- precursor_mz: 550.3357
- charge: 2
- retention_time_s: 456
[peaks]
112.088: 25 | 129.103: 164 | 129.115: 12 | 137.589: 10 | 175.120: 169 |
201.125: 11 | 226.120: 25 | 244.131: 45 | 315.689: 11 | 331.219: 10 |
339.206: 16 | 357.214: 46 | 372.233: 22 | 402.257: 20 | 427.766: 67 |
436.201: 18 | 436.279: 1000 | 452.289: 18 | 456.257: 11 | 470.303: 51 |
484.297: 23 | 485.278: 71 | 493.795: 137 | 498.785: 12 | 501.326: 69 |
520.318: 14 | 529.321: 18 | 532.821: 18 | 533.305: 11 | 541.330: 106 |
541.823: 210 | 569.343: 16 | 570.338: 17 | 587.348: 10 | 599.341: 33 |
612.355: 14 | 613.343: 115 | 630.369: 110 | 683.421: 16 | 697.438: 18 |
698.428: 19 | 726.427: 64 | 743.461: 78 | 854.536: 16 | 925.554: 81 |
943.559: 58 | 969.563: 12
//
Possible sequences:
* IDKIEVARR | 99%
Mods: none; Theoretical neutral mass: 1098.6509 Da; Error: +5.4 ppm; Matched intensity: 86%; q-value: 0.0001; Protein match: Large ribosomal subunit protein bL19 (rplS, A0A8S0W4Z3); Observed mass: 1098.657 Da
Explained peaks: y(1)+ +R at 175.120; y(2)+ +R at 331.219; y(3)+ +A at 402.257; y(4)+ +V at 501.326; y(5)+ +E at 630.369; y(5)++ at 315.689; y(6)+ +I at 743.461; y(6)++ at 372.233; y(7)++ +K at 436.279; y(8)++ +D at 493.795; b(3)+ +IDK at 357.214; b(4)+ +I at 470.303; b(5)+ +E at 599.341; b(8)+ +VAR at 925.554; y(4)-NH3+ at 484.297; y(5)-H2O+ at 612.355; y(5)-NH3+ at 613.343; y(6)-NH3+ at 726.427; y(7)-NH3+ at 854.536; y(7)-NH3++ at 427.766; y(8)-NH3+ at 969.563; y(8)-NH3++ at 485.278; b(3)-H2O+ at 339.206; b(4)-H2O+ at 452.289; a(2)+ at 201.125; p-H2O++ at 541.330; p-NH3++ at 541.823; int. DK at 244.131; int. EVAR at 456.257; immonium R-NH3 at 112.088; immonium R at 129.115

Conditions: Species sampled: Acididesulfobacillus acetoxydans. The sample: strain: DSM 29876; material: cells; medium: anoxic basal medium with glycerol and yeast extract; time: mid-exponential phase; treatment: sulfate as electron acceptor (20 mM sulfate). Protein digestion was performed with trypsin. These are HCD spectra acquired on Orbitrap Exploris 480.